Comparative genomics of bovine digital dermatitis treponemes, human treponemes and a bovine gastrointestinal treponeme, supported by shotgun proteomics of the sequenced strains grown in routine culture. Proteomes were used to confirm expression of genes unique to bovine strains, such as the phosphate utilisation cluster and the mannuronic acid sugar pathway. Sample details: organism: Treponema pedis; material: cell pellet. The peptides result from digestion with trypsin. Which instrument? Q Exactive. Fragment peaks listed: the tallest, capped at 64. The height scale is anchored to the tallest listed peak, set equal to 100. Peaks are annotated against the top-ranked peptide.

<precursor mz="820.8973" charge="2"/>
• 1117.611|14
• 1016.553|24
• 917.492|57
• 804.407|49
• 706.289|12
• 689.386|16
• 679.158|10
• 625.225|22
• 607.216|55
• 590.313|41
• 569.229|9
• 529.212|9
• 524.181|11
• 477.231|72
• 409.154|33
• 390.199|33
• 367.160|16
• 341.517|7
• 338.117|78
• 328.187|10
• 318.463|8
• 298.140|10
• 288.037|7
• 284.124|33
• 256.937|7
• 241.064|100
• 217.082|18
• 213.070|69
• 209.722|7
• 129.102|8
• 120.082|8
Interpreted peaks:
y4	390.199
y5 +S	477.231
y6 +L	590.313
y7 +V	689.386
y8 +D	804.407
y9 +I	917.492
y10 +V	1016.553
y11 +T	1117.611
b2 +C[+39.9949]P	241.064
b3 +P	338.117
b4 +A	409.154
b5 +D	524.181
b6 +T	625.225
y1-H2O	129.102
b6-H2O	607.216
b7-H2O	706.289
a2	213.070
int(DT)	217.082
int(PAD)	284.124
int(VID)	328.187
Match: C[+39.9949]PPADTVIDVLSGGEK
Estimated confidence: 75%
Observed mass: 1639.780 Da